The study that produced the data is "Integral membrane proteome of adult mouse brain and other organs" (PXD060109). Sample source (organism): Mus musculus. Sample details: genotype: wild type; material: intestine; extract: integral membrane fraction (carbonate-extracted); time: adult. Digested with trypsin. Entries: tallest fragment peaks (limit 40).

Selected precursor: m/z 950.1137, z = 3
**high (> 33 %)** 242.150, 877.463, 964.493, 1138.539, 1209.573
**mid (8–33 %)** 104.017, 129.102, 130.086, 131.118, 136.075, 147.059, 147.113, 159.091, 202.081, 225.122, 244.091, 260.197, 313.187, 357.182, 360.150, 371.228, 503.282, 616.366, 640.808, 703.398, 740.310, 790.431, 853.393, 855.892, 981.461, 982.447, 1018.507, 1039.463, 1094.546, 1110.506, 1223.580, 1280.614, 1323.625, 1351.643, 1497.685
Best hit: LQAWVMHDIEGASSNAC(+71.04)SSSSLNELK
Match probability: 0.90
Modified residues: propionamide on C17; Molecular formula: C119H190N34O43S2; Monoisotopic mass: 2847.3167 Da; Intensity explained: 83%; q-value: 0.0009; Neutral mass: 2847.319 Da
Fragment assignments: y1 147.11, y2 260.20, y4 503.28, y5 616.37, y6 703.40, y7 790.43, y8 877.46, y9 964.49, y10 1138.54, y11 1209.57, y12 1323.63, y14 1497.69, b2 242.15, b3 313.19, b8 981.46, b9 1094.55, b10 1223.58, b11 1280.61, b11++ 640.81, b12 1351.64, b16++ 855.89, y1-H2O 129.10, y1-NH3 130.09, y3-H2O 371.23, b2-NH3 225.12, internal SN 202.08, internal NE 244.09, internal ASSN 360.15, imm W 159.09